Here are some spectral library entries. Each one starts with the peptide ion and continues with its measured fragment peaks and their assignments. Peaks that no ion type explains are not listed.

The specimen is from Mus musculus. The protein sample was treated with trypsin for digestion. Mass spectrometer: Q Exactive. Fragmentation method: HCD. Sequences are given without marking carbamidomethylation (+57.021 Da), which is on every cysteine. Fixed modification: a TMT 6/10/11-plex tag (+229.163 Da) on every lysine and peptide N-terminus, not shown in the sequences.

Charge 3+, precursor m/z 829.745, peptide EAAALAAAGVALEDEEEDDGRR
112.087 141 "Imm-R-NH3" | 115.087 127 "int(AA-CO)" |
143.082 76 "int(AA)" | 158.092 110 "y1-NH3" |
175.119 754 "y1" | 194.625 504 "y3++" |
228.134 84 "int(AGV)" | 230.170 649 "tag ion" |
243.134 94 "y4-H2O++" | 252.138 251 "y4++" |
331.219 143 "y2" | 359.213 289 "b1" |
371.215 143 "y3-NH3" | 374.172 84 "y6++" |
388.242 195 "y3" | 430.250 229 "b2" |
438.695 91 "y7++" | 485.257 104 "y4-H2O" |
494.211 120 "y8-H2O++" | 501.287 354 "b3" |
503.215 229 "y8++" | 572.325 999 "b4" |
685.408 639 "b5" | 756.446 420 "b6" |
827.483 268 "b7" | 898.520 191 "b8" |
955.543 245 "b9"
ID confidence: secure